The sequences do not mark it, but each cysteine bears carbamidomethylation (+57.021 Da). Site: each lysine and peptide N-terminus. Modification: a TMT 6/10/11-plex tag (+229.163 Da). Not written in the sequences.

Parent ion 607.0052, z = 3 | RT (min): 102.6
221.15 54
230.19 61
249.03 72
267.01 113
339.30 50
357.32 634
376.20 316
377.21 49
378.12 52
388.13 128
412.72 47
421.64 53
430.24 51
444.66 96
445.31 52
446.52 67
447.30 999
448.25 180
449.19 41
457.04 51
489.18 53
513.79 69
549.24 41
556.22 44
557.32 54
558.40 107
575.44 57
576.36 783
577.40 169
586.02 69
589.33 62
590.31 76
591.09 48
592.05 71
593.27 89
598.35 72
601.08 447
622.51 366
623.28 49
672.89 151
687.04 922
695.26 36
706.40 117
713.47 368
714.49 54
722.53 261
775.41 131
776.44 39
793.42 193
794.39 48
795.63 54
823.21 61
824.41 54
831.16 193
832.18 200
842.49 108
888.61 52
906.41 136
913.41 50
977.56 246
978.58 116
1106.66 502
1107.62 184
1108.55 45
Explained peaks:
y4²⁺ 357.32
y1 376.20
y1 iso1 377.21
y2 447.30
y2 iso1 448.25
y7²⁺ 513.79
y8²⁺ 557.32
y3-H2O 558.40
y3 576.36
y3 iso1 577.40
b3 593.27
parent-H2O³⁺ 601.08
b9²⁺ 622.51
b10²⁺ 687.04
b4 706.40
y4 713.47
y4 iso1 714.49
b11²⁺ 722.53
b5-H2O 775.41
b5-H2O iso1 776.44
b5 793.42
b5 iso1 794.39
y5 842.49
b6 906.41
y6 913.41
b7 977.56
b7 iso1 978.58
b8 1106.66
b8 iso1 1107.62
First choice: AEYISLAEHEAK
Certainty: 0.99
Alternative assignments: none in contention
Monoisotopic mass: 1817.9929 Da | Explained intensity: 76% | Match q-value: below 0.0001 | Protein: Uveal autoantigen with coiled-coil domains and ankyrin repeats (UACA, Q9BZF9) | Residues: 920-931 | Protein's organism: Homo sapiens | Precursor neutral mass: 1817.994 Da | Order taken from the database: A1-Y3

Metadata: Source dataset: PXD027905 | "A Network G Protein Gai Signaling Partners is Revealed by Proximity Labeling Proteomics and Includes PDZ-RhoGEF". The specimen is from Homo sapiens. Peptides were generated by digestion with trypsin. The fragmentation method was CID, and the measurements were made on Orbitrap Fusion. Fragments were measured at unit resolution, so match them within 0.5 m/z.